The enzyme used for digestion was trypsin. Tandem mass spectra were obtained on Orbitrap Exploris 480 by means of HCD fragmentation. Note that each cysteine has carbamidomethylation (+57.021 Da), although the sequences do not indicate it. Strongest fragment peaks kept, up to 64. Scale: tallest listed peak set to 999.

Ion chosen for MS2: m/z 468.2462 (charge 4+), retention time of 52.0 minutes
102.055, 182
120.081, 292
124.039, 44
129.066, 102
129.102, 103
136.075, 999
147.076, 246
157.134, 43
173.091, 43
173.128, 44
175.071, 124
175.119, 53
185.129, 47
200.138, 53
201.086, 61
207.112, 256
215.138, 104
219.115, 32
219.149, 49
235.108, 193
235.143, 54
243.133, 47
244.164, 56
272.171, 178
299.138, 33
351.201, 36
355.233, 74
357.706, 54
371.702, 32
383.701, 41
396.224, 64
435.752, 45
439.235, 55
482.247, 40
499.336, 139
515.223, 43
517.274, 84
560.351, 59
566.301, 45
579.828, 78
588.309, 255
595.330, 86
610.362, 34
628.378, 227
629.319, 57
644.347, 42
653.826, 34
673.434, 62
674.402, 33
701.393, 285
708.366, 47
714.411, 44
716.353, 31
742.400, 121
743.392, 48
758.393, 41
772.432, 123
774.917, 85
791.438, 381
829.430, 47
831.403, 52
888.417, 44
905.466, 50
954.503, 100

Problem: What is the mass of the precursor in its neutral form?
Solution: From (m/z − 1.00728) × 4 we get 1868.956 Da.

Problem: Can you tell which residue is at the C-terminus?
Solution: Lysine (K)

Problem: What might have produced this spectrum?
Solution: SSFNRPNLYYEVRPK - 0.99

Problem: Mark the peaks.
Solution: immonium E (102.055), immonium F (120.081), y1-H2O (129.102), immonium Y (136.075), a2 (147.076), b2 (175.071), int(SF-CO) (207.112), int(SF) (235.108), y2 (244.164), y6++ (396.224), int(NRPN) (482.247), y4 (499.336), y5-H2O (610.362), y5 (628.378), y12++ (774.917), y6 (791.438), y7 (954.503)

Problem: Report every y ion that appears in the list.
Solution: y2, y4, y5, y6, y7 and y12.

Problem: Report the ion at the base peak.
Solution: The ion immonium Y gives the peak at m/z 136.075; it corresponds to the immonium ion of tyrosine.

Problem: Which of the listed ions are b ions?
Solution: b2.

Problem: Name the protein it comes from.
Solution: DNA helicase RecQ (HMPREF2531_00542, A0A139LTQ0, Bacteroides intestinalis), residues 204 to 218; it is shared, with other genes numbering 1.